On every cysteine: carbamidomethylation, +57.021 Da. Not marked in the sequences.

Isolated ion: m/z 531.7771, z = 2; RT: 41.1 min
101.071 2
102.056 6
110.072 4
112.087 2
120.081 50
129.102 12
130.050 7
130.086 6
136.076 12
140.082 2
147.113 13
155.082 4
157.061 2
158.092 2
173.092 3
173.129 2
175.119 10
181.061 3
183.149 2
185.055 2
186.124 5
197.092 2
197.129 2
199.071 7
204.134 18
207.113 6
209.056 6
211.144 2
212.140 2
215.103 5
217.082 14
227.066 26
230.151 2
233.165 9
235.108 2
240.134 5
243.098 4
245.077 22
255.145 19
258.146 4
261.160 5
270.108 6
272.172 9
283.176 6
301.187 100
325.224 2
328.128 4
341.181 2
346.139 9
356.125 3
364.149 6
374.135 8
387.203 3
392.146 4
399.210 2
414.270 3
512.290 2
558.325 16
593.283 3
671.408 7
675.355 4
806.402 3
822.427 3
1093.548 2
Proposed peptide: [Acetyl]-DSFLGSIPGK
Certainty: confident, 99%
Mass error: +0.3 ppm
Bond coverage: 7 of 9
Protein's organism: Homo sapiens
Order not fixed by the main ion series: D1-S2, G5-S6
Assigned peaks:
ion	m/z
y3	301.187
F immonium	120.081
b2-H2O	227.066
b2	245.077
y2	204.134
y6	558.325
a2	217.082
y1	147.113
y1-H2O	129.102
internal FL-CO	233.165
b3-H2O	374.135
y7	671.408
a1	130.050
internal SF-CO	207.113
y1-NH3	130.086
y3-H2O	283.176
a3	364.149
internal FL	261.160
internal LGS-H2O	240.134
y2-H2O	186.124
b3	392.146
internal PG	155.082
internal LGS	258.146
y4	414.270
internal SF	235.108
internal IP-CO	183.149
internal IP	211.144

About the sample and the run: The sample derives from Homo sapiens. Recorded for this sample: material: ejaculated spermatozoa. Digest: trypsin. Fragmentation method: HCD.